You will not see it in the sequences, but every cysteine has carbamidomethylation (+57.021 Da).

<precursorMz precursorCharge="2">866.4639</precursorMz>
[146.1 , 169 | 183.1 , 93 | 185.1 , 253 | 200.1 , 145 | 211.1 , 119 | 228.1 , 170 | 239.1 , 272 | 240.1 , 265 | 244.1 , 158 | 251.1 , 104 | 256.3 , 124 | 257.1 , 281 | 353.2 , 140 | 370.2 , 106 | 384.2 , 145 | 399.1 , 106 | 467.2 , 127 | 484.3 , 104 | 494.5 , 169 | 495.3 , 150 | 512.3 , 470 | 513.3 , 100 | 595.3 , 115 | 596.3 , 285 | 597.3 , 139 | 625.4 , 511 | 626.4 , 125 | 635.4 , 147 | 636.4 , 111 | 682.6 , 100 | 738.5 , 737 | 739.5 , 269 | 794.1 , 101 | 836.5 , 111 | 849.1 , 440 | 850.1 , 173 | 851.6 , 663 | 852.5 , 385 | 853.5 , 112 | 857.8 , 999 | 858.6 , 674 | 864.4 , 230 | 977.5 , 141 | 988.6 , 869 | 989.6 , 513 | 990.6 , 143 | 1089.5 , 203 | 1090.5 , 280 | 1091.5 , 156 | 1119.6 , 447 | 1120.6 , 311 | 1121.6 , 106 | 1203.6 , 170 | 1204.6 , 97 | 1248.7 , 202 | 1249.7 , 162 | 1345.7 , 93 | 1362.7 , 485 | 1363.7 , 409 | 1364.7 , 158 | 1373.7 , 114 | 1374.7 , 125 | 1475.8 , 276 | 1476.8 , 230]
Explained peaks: y1 = 185.1 | b2-H2O or y2-NH3 = 239.1 | y2 = 256.3 | b2 = 257.1 | b3-NH3 = 353.2 | b3 = 370.2 | y3 = 384.2 | b4-NH3 = 467.2 | b4 = 484.3 | y4 = 512.3 | y4 M+1 = 513.3 | b5-H2O = 595.3 | b5-NH3 = 596.3 | b5-NH3 M+1 = 597.3 | y5 = 625.4 | y5 M+1 = 626.4 | y6 or y12++ = 738.5 | y7 = 851.6 | y7 M+1 = 852.5 | p-H2O++ = 857.8 | b7-NH3 = 864.4 | b8-NH3 = 977.5 | y8 = 988.6 | y8 M+1 = 989.6 | b9-H2O = 1089.5 | b9-NH3 = 1090.5 | b9-NH3 M+1 = 1091.5 | y9 = 1119.6 | y9 M+1 = 1120.6 | b10-NH3 = 1203.6 | b10-NH3 M+1 = 1204.6 | y10 = 1248.7 | y10 M+1 = 1249.7 | y11-NH3 = 1345.7 | y11 = 1362.7 | y11 M+1 = 1363.7 | y12 = 1475.8 | b12 = 1476.8
Possible sequences:
  QQINEMHLLIQQAR[Label:13C(6)15N(4)]: 99%
Modifications: a heavy SILAC label on R14 | Calculated monoisotopic mass: 1730.9125 Da | Precursor mass error: +0.4 ppm | Intensity explained: 71% | Bond coverage: 11 of 13 | Protein's organism: Homo sapiens | Precursor neutral mass: 1730.913 Da | Residues the ladder does not order: none

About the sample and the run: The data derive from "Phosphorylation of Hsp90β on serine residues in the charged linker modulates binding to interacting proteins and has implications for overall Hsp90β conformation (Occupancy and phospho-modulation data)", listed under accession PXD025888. Sampled organism(s): Homo sapiens. Note that the instrument was Orbitrap Fusion. Expect fragment mass errors of up to 0.5 m/z.